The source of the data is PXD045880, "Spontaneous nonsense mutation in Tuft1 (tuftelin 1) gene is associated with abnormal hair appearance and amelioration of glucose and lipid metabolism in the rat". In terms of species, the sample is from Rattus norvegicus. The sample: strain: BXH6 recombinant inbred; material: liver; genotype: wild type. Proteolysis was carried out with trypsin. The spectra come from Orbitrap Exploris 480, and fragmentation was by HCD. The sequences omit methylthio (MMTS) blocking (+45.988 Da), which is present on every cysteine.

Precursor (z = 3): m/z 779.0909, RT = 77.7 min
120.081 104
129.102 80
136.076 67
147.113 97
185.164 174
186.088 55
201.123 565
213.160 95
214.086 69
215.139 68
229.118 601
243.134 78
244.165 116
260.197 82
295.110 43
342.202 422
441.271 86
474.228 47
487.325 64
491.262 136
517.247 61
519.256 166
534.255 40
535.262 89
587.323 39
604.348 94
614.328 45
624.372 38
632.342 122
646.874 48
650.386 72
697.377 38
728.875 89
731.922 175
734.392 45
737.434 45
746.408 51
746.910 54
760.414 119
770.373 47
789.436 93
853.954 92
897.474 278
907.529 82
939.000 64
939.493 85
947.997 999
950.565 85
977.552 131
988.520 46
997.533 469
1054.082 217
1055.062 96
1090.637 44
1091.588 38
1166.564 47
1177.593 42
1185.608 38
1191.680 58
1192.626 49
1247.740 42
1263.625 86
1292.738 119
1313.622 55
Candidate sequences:
* DILVTSEDGITTITFNRPSKK (near certain, 99%)
Molecular formula: C102H171N27O35; Theoretical neutral mass: 2334.2431 Da; Share of listed intensity explained: 64%; Bond coverage: 12 of 20; Stretches of unproven order: D1-I2, G9-I10, T14-K20
Ion assignments: {"120.08": "F immonium", "129.10": "y1-H2O", "147.11": "y1", "185.16": "LV-CO internal", "201.12": "a2", "213.16": "LV internal", "215.14": "IT internal", "229.12": "b2", "342.20": "b3", "441.27": "b4", "646.87": "y11++", "731.92": "y13++", "789.44": "y14++", "853.95": "y15++", "897.47": "y16++", "948.00": "y17++", "977.55": "y8", "988.52": "y18-H2O++", "997.53": "y18++", "1054.08": "y19++", "1090.64": "y9", "1191.68": "y10", "1292.74": "y11"}